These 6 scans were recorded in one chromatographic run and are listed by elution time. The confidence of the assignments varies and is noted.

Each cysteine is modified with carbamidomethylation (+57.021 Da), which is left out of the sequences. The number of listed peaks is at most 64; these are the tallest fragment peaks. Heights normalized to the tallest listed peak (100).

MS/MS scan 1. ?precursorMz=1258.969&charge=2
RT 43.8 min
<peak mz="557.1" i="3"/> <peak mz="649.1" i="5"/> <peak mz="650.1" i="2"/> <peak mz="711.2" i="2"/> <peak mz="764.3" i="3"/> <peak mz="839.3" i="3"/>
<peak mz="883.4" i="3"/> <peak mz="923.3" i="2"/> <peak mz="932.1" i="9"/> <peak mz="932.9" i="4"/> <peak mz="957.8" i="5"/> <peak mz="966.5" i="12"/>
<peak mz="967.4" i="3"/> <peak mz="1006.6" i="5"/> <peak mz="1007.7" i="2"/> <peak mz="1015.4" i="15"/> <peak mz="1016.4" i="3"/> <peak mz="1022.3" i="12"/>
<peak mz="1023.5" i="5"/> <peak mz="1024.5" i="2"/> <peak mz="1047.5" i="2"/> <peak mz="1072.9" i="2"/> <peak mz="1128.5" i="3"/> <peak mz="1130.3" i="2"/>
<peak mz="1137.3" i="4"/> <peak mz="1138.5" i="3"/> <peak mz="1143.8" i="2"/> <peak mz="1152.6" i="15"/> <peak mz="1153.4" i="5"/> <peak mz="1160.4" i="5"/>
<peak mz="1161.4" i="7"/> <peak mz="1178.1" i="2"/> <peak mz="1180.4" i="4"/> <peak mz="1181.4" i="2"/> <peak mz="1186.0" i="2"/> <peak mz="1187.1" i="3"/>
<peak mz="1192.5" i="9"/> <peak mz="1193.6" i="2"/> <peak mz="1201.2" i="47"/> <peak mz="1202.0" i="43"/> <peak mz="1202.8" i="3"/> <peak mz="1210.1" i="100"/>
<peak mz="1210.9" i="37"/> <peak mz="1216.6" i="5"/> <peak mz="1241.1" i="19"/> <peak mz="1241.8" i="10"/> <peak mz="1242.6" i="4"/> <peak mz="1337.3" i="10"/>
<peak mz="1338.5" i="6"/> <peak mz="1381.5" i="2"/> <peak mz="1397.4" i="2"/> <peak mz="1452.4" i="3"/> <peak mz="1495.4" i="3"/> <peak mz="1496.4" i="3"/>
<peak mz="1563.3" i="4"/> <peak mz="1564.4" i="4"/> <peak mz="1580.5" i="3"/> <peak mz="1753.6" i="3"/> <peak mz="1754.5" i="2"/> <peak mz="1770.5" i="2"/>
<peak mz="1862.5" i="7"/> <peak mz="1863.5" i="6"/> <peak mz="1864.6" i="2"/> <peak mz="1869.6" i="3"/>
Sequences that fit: {"N[Deamidated]GS[Phospho]LDSPGKQDAEDEEDEEDEK": "90%"}
Mods: deamidation on N1 and phosphorylation on S3
Organism: Mus musculus
Explained peaks:
- 1210.1: precursor-H3PO4(2+)
- 1201.2: y21(2+)
- 1152.6: y21-H3PO4(2+)
- 1022.3: y8
- 966.5: y17-H2O(2+)
- 1337.3: y11
- 932.1: y16(2+)
- 1192.5: y21-H2O(2+)
- 1338.5: y11 isotope
- 649.1: y5
- 1023.5: y8 isotope
- 1153.4: b12-H3PO4
- 1180.4: b11
- 1137.3: y9
- 764.3: y6
- 1580.5: y13
- 1452.4: y12
- 1495.4: b14
- 883.4: y15(2+)
- 557.1: b6-H3PO4
- 1753.6: b16
- 1496.4: b14 isotope
- 1138.5: y9 isotope
- 839.3: b9-H3PO4
- 1397.4: b14-H3PO4
- 1181.4: b11 isotope
- 1754.5: b16 isotope
- 1770.5: b17-H3PO4
- 650.1: y5 isotope
- 711.2: b8-H3PO4

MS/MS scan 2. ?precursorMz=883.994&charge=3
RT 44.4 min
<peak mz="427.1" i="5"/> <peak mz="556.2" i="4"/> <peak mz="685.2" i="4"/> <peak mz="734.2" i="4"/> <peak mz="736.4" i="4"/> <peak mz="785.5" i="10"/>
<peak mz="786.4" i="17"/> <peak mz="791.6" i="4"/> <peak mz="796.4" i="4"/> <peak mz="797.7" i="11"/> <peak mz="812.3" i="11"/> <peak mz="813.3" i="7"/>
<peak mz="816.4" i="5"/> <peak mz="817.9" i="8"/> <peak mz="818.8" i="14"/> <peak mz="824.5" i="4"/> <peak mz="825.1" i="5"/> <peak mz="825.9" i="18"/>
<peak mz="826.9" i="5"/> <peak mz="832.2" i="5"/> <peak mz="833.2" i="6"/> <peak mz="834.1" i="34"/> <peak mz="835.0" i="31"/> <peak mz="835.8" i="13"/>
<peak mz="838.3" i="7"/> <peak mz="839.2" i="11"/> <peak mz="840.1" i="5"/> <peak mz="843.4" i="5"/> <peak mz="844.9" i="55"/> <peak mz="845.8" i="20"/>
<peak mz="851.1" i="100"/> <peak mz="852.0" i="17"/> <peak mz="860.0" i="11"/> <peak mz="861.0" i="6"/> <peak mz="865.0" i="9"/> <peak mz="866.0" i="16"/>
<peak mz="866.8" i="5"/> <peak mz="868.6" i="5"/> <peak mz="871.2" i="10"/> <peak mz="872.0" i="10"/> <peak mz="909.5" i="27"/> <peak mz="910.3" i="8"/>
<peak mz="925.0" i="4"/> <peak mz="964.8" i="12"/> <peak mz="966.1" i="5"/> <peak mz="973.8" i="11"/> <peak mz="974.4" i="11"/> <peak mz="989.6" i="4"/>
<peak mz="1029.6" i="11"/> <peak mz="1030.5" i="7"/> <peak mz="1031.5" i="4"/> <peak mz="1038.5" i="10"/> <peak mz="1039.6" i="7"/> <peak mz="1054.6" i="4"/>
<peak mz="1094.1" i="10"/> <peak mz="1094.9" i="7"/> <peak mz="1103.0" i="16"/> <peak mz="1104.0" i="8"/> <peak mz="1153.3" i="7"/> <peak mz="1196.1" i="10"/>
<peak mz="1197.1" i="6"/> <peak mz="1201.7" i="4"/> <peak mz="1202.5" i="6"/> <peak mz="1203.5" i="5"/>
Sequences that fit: {"EEGEEEEGAEEEEAAKDES[Phospho]EDTK picked at isotope +1": "70%", "EEGEEEEGAEEEEAAKDESEDT[Phospho]K picked at isotope +1": "30%"}
Organism: Mus musculus
Explained peaks (best match):
- 851.1: precursor-H3PO4(3+)
- 844.9: y14(2+)
- 909.5: y16(2+)
- 1103.0: y19(2+)
- 973.8: y17(2+)
- 797.7: y21(3+)
- 1029.6: y18-H2O(2+)
- 1038.5: y18(2+)
- 871.2: b8-H2O
- 1094.1: y19-H2O(2+)
- 1196.1: y21(2+)
- 865.0: b16-H2O(2+)
- 427.1: b4-H2O
- 832.2: b7
- 685.2: b6-H2O
- 925.0: y17-H3PO4(2+)
- 556.2: b5-H2O
- 796.4: y14-H3PO4(2+)
- 989.6: y18-H3PO4(2+)

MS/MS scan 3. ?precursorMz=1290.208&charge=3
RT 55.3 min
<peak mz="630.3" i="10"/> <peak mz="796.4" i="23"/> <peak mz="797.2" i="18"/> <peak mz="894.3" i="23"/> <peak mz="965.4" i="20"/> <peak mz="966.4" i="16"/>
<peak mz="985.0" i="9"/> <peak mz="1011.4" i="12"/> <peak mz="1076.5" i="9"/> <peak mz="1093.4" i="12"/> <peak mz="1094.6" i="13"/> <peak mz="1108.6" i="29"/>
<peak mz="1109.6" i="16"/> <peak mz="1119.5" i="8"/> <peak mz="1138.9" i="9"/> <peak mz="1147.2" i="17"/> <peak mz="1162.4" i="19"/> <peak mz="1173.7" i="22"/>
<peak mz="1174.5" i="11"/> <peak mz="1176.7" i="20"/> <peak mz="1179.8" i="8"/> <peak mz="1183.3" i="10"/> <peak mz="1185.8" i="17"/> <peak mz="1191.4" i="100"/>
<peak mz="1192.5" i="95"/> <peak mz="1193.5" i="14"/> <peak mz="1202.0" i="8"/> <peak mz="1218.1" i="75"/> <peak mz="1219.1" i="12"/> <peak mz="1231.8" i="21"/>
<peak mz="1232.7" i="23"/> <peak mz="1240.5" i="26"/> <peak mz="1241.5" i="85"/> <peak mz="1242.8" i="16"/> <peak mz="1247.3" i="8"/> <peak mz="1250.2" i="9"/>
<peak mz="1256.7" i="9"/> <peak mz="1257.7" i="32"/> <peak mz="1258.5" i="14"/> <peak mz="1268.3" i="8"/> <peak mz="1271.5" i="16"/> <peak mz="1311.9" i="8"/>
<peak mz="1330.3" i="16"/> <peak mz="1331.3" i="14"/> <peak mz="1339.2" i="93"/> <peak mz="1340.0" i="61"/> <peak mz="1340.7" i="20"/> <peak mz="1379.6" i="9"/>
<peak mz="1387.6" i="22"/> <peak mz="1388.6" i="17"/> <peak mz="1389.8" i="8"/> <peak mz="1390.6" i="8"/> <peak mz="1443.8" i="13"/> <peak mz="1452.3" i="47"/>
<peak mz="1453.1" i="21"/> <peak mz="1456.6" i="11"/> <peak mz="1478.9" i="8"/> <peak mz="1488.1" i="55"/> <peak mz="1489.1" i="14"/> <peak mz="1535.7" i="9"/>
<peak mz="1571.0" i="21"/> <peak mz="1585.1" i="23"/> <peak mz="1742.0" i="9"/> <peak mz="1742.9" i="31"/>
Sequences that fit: {"TDPAPM[Oxidation]APPPRGEEEEEEEEDEPVPEAPS[Phospho]PTQER picked at isotope +1": "95%"}
Mods: oxidation on M6 and phosphorylation on S29
Organism: Mus musculus
Explained peaks:
- 1191.4: y10
- 1192.5: y10 isotope
- 1339.2: b24(2+)
- 1241.5: b22(2+)
- 1218.1: y32(3+)
- 1488.1: y25(2+) or b27(2+)
- 1452.3: b26(2+)
- 796.4: y7-H3PO4 or b15(2+)
- 894.3: y7 or b9
- 1387.6: y12
- 1176.7: b21(2+)
- 965.4: y8
- 1388.6: y12 isotope
- 630.3: y5
- 1138.9: y19(2+)
- 1311.9: y23-H3PO4(2+)

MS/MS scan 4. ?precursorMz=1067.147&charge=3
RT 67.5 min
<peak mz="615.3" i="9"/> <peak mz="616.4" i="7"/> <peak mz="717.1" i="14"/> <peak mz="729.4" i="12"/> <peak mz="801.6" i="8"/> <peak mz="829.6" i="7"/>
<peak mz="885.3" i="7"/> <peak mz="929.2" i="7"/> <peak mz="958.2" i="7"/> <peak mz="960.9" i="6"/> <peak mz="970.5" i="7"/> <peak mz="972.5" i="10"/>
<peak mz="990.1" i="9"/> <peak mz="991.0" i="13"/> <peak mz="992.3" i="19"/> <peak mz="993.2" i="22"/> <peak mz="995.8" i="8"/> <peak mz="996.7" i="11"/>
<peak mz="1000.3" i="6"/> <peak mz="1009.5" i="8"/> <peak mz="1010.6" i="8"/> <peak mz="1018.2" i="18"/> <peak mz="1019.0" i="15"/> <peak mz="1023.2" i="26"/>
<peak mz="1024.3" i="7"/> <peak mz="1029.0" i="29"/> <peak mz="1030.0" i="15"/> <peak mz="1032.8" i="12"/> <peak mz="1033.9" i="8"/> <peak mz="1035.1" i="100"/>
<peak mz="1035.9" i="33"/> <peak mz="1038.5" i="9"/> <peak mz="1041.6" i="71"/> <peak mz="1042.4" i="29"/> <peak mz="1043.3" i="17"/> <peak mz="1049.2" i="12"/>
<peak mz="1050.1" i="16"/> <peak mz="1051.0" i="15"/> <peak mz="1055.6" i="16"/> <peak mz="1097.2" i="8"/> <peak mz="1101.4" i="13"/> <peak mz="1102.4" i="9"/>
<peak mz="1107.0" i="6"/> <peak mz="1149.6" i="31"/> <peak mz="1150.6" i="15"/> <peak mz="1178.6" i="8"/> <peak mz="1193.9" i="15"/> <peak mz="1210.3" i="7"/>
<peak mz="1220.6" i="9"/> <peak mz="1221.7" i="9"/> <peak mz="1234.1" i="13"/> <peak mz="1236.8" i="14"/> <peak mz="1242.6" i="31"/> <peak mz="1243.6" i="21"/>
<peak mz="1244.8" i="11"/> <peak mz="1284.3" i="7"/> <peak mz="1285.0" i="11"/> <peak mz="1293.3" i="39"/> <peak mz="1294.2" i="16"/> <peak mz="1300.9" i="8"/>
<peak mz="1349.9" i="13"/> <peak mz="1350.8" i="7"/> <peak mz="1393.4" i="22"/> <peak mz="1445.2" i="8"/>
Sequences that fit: {"AHTPT[Phospho]PGIYMGRPTHSGGGGGGGGGGGGGGGGGGGRR picked at isotope +1": "30%", "AHT[Phospho]PTPGIYMGRPTHSGGGGGGGGGGGGGGGGGGGRR picked at isotope +1": "20%", "AHTPTPGIYMGRPTHS[Phospho]GGGGGGGGGGGGGGGGGGGRR picked at isotope +1": "10%", "AHTPTPGIYMGRPT[Phospho]HSGGGGGGGGGGGGGGGGGGGRR picked at isotope +1": "5%"}
Explained peaks (best match):
- 1035.1: b21(2+)
- 1149.6: b25(2+) or b10
- 1445.2: y34(2+)
- 1000.3: b9-H2O

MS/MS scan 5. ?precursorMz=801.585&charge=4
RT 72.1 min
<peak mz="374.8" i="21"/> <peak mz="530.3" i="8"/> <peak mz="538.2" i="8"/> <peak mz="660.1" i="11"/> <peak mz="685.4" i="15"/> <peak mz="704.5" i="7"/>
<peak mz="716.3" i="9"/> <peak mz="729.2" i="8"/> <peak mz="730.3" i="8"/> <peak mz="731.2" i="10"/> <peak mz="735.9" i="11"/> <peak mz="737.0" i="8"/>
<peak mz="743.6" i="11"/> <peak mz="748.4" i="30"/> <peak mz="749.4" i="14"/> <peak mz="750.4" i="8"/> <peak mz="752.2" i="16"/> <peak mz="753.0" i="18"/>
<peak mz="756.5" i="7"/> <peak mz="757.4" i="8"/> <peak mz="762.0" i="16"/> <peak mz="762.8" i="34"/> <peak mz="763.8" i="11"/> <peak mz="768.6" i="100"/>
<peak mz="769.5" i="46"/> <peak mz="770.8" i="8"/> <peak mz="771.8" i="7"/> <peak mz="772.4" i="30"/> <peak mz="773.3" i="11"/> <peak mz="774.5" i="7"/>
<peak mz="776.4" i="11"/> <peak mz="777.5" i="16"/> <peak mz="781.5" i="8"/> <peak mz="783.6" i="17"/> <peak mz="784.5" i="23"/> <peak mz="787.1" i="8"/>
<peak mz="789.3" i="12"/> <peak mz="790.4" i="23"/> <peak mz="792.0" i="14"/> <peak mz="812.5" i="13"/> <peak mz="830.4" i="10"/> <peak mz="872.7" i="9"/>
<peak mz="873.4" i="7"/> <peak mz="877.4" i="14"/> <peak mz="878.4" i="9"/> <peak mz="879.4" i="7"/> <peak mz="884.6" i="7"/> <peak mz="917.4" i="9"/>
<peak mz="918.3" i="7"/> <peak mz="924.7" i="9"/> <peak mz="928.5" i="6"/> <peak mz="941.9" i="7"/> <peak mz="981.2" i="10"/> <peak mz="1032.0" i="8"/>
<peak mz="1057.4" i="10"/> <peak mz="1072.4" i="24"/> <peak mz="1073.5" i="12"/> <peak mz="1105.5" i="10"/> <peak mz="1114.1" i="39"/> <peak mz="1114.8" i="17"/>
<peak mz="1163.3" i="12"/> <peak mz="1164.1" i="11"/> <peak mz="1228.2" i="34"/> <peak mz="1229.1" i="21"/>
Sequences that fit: {"LGEESKEPLS[Phospho]DEDEEDNDDVEPISEFR picked at isotope +1": "70%", "LGEES[Phospho]KEPLSDEDEEDNDDVEPISEFR picked at isotope +1": "15%"}
Organism: Mus musculus
Explained peaks (best match):
- 1114.1: b19(2+)
- 1228.2: b21(2+)
- 748.4: y6
- 374.8: y6(2+)
- 749.4: y6 isotope
- 877.4: y7
- 1163.3: b20(2+)
- 878.4: y7 isotope
- 770.8: b14-H3PO4(2+)
- 538.2: y4
- 884.6: b15(2+)
- 756.5: b7-NH3
- 941.9: b16(2+)

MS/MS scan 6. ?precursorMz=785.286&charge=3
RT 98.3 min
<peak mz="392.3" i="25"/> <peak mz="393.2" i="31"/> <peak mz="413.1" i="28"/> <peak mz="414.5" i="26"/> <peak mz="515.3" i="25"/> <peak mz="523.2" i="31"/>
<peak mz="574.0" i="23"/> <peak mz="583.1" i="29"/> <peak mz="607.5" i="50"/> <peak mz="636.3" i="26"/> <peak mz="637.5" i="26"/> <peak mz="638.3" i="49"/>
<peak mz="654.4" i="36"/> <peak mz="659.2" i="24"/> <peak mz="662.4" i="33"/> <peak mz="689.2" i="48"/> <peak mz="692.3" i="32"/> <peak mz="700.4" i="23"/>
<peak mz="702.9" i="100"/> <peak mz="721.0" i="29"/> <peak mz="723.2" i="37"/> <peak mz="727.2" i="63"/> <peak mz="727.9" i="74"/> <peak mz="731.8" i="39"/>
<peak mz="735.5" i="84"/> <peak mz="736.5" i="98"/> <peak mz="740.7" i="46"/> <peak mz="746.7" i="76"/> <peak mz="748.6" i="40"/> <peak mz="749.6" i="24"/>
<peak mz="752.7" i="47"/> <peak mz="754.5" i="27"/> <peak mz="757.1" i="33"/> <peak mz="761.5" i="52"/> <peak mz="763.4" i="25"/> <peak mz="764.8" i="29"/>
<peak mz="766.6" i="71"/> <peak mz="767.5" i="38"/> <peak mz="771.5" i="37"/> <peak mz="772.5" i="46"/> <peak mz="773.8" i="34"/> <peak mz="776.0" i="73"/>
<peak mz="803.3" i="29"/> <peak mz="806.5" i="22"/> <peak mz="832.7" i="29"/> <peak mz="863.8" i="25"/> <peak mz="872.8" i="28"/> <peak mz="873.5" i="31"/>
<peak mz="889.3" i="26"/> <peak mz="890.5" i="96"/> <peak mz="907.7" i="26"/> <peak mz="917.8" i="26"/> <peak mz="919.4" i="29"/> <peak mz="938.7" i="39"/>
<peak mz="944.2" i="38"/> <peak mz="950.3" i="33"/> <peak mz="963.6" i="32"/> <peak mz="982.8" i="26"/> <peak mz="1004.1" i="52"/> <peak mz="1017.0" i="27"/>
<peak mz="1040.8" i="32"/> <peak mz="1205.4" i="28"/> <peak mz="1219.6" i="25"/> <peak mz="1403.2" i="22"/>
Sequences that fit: {"DDDDIDLFGS[Phospho]DDEEESEEAK picked at isotope +1": "65%", "DDDDIDLFGSDDEEES[Phospho]EEAK picked at isotope +1": "10%"}
Explained peaks (best match):
- 702.9: y12(2+)
- 890.5: y15(2+) or b16-H3PO4(2+)
- 766.6: b13(2+)
- 1004.1: b17(2+)
- 689.2: b6
- 752.7: precursor-H3PO4(3+)
- 950.3: y8
- 692.3: y6
- 832.7: y14(2+)
- 803.3: y7-H2O
- 574.0: b5
- 1403.2: b12

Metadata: The sample is from Mus musculus. Recorded for this sample: material: hippocampus; time: 9 months of age; extract: TiO2-enriched phosphopeptides. The peptides come from proteins digested with trypsin. Fragment spectra were generated by CID and measured on LTQ Orbitrap Elite. Fragment tolerance: 0.5 m/z.